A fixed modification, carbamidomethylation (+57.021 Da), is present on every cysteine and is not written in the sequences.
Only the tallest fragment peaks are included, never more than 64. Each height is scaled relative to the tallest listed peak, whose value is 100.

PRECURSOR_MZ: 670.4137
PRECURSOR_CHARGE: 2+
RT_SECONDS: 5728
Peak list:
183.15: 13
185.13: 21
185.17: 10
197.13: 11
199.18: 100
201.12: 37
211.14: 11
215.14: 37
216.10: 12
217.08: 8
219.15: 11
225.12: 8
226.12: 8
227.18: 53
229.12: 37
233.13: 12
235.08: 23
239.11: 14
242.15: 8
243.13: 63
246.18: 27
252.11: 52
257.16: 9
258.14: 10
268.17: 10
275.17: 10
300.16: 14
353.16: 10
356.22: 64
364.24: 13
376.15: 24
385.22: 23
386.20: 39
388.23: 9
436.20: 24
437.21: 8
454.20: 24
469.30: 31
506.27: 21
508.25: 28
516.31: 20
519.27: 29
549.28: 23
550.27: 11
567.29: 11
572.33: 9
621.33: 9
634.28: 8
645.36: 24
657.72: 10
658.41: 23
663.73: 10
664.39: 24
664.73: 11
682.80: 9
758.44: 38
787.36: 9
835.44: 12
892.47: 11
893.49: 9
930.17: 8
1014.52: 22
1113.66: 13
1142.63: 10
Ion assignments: 275.17 y2, 516.31 y4, 645.36 y5, 758.44 y6, 1113.66 y9, 227.18 b2, 356.22 b3, 469.30 b4, 257.16 y2-18, 258.14 y2-17, 385.22 y3-18, 386.20 y3-17, 199.18 a2
Peptide call: IIELLLELQQK - 99%
Mods: none; Chemical formula: C62H110N14O18; Precursor mass error: +0.4 ppm; Share of listed intensity explained: 33%; Backbone bonds with an ion: 7 of 10; Specificity: one end was not made by the enzyme; Order taken from the database: L8-Q9, Q10-K11

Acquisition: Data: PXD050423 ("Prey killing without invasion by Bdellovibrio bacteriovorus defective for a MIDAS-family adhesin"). Sample conditions: organism: Escherichia coli prey with Bdellovibrio bacteriovorus predator; strain: B. bacteriovorus HD100 Δbd0875 on E. coli S17-1; material: empty bdelloplasts enriched by Percoll gradient; genotype: predator deletion of bd0875 (MIDAS adhesin). Digest: trypsin. Acquired on Q Exactive with HCD.